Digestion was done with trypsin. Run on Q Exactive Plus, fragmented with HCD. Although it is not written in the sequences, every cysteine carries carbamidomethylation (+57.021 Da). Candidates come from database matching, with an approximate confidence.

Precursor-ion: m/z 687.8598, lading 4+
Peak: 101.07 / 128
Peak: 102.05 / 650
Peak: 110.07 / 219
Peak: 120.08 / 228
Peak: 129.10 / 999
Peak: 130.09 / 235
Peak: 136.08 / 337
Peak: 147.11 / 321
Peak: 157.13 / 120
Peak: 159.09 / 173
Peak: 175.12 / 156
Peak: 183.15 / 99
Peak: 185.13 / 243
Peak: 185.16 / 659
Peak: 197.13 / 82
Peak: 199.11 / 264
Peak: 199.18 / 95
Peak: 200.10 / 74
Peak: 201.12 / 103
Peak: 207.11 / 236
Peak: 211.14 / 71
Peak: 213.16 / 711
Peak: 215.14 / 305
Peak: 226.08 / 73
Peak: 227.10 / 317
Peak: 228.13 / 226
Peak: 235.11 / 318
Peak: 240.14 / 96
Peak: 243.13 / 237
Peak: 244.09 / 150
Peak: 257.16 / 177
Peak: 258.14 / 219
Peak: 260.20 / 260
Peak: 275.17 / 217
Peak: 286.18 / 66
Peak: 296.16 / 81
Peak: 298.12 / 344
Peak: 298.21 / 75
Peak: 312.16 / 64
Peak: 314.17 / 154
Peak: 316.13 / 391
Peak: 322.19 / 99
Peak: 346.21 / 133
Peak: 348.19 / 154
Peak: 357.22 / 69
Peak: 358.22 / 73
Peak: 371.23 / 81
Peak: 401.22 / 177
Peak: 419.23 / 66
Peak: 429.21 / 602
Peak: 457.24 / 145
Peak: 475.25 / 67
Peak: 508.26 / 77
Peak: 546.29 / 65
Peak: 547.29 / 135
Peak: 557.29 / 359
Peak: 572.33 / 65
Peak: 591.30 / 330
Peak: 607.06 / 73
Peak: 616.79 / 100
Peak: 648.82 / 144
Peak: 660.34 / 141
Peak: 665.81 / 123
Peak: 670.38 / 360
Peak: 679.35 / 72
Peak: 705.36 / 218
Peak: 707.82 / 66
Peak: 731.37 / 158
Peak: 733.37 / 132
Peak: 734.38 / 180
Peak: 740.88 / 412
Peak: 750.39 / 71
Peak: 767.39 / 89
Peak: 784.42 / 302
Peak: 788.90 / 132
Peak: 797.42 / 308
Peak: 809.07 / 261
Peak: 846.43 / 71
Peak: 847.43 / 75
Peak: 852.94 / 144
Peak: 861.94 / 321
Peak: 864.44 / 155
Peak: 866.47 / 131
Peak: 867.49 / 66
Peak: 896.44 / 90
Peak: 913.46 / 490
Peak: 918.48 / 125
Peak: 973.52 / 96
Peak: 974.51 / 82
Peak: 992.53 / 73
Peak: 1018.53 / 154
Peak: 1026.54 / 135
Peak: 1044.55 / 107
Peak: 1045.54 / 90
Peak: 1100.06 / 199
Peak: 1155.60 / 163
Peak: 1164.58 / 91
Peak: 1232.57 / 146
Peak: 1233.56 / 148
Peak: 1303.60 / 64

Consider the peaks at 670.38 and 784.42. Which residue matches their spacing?
Gap of 114.04 observed, consistent with residue mass 114.04 for asparagine (N).

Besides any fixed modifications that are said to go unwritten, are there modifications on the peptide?
None.

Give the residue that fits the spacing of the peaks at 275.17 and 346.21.
Observed 71.04, residue mass 71.04, matched to alanine (A).

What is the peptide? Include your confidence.
KLEADINELEIALDHANKANAEAQK (99%)

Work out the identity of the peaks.
147.11 y1 | 275.17 y2 | 346.21 y3 | 475.25 y4 | 546.29 y5 | 660.34 y6 | 731.37 y7 | 973.52 y9 | 1044.55 y10 | 591.30 y11^2+ | 648.82 y12^2+ | 705.36 y13^2+ | 740.88 y14^2+ | 797.42 y15^2+ | 861.94 y16^2+ | 918.48 y17^2+ | 371.23 b3 | 557.29 b5 | 670.38 b6 | 784.42 b7 | 913.46 b8 | 457.24 b8^2+ | 1026.54 b9 | 1155.60 b10 | 852.94 b15^2+ | 129.10 y1-H2O | 130.09 y1-NH3 | 257.16 y2-H2O | 258.14 y2-NH3 | 1164.58 y11-NH3 | 788.90 y15-NH3^2+ | 974.51 y18-NH3^2+ | 767.39 b7-NH3 | 896.44 b8-NH3 | 296.16 int LEA-H2O | 298.21 int IAL | 314.17 int LEA | 101.07 imm(Q) | 102.05 imm(E) | 110.07 imm(H)

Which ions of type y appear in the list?
y1, y2, y3, y4, y5, y6, y7, y9, y10, y11, y12, y13, y14, y15, y16 and y17.

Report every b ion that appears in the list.
b3, b5, b6, b7, b8, b9, b10 and b15.